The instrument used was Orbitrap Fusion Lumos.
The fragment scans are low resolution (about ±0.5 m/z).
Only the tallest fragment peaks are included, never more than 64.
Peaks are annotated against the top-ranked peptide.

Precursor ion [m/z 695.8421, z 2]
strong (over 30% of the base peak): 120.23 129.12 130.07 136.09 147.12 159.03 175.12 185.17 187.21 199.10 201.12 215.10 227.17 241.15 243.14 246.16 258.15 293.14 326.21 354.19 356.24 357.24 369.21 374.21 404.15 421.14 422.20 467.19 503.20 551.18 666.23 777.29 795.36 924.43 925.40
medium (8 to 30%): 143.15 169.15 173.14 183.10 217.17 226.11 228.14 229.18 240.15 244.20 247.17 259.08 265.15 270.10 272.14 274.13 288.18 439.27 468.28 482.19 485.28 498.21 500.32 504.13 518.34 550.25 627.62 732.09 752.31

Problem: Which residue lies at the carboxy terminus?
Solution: K, that is, lysine.

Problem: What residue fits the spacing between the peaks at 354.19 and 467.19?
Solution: It works out to 113.00, which fits leucine or isoleucine (L/I) (residue mass 113.08).

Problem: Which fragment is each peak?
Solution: Imm-Y = 136.09 | b3 = 354.19 | y1 = 147.12 | y1-H2O = 129.12 | y6 = 795.36 | y7 = 924.43 | y5 = 666.23 | y4 = 503.20 | y3-H2O = 356.24 | b2 = 241.15 | a3 = 326.21 | y3 = 374.21 | y7 M+1 = 925.40 | y2 = 246.16 | b4 = 467.19 | y2-NH3 = 229.18 | y4-H2O = 485.28 | a4 = 439.27

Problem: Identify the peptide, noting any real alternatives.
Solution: [-17.0265]-QELLEEYEQVK - 0.99

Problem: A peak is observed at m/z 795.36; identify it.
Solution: m/z 795.36 is labelled y6, which refers to the last 6 residues (EYEQVK), charge 1+.